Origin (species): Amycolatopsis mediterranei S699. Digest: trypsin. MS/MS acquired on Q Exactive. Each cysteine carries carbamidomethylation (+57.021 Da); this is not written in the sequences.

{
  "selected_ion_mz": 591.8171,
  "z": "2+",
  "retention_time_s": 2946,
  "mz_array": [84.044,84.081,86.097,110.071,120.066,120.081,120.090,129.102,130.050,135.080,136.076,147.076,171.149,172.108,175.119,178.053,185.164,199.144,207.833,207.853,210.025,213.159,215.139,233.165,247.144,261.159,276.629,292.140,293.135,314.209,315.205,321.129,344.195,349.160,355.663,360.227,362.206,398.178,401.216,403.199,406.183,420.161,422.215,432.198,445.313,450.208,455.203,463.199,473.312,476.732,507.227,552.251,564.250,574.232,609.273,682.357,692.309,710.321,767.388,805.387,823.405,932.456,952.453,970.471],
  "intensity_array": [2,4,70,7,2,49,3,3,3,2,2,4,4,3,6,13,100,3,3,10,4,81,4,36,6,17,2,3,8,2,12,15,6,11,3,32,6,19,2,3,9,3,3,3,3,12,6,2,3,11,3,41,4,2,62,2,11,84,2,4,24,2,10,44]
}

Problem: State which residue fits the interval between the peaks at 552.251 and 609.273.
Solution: Gap 57.022: glycine (G), residue mass 57.021.

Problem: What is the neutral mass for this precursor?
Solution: From (m/z − 1.00728) × 2 we get 1181.620 Da.

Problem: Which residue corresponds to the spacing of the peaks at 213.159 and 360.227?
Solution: Subtraction gives 147.068, which matches the residue mass of phenylalanine (F) (147.068).

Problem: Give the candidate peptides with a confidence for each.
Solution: LVFLTGPGHGGQ (almost certain, 99%)

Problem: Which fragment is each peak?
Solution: {"84.044": "Q-NH3 immonium", "86.097": "L/I immonium", "110.071": "H immonium", "120.081": "F immonium", "130.050": "y1-NH3", "147.076": "y1", "185.164": "a2", "213.159": "b2", "215.139": "int(LT)", "233.165": "int(FL-CO)", "247.144": "int(VF)", "261.159": "int(FL)", "276.629": "y6++", "292.140": "int(PGH)", "344.195": "int(FLT-H2O)", "349.160": "int(GPGH)", "355.663": "y8++", "360.227": "b3", "362.206": "int(FLT)", "398.178": "y4", "403.199": "y9-H2O++", "406.183": "int(PGHGG)", "445.313": "a4", "455.203": "y5", "473.312": "b4", "476.732": "y10-H2O++", "552.251": "y6", "609.273": "y7", "692.309": "y8-H2O", "710.321": "y8", "805.387": "y9-H2O", "823.405": "y9", "970.471": "y10"}

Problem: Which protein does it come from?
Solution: FHA domain-containing protein (RAM_25405, A0A9R0UA78), residues 140 to 151.

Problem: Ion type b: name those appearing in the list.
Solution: b2, b3 and b4.